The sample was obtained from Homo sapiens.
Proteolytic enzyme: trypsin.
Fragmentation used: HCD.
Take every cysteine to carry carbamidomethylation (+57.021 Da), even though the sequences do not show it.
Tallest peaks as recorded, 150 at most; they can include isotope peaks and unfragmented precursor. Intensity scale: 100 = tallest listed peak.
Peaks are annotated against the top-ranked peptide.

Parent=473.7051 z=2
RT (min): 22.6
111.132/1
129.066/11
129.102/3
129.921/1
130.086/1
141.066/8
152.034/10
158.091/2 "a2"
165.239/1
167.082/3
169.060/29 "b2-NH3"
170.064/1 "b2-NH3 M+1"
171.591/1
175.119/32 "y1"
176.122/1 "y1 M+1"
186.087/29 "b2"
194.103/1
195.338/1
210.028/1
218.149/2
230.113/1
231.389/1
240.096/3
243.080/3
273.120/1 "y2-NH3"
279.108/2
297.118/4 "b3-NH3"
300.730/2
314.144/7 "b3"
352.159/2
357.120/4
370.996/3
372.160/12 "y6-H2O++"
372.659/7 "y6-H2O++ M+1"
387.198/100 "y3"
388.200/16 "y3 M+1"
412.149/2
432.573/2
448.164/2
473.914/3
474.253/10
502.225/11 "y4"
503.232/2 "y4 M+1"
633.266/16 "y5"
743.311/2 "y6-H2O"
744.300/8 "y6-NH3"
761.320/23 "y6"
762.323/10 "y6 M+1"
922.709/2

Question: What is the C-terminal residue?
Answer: R (arginine).

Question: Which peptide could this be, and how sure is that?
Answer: GQQMDPDR
Confidence: 99%
Next best: none in contention

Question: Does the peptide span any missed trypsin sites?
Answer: No site was missed.

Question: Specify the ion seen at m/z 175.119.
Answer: The identity of the m/z 175.119 peak is y1: the last residue (R), charge 1+.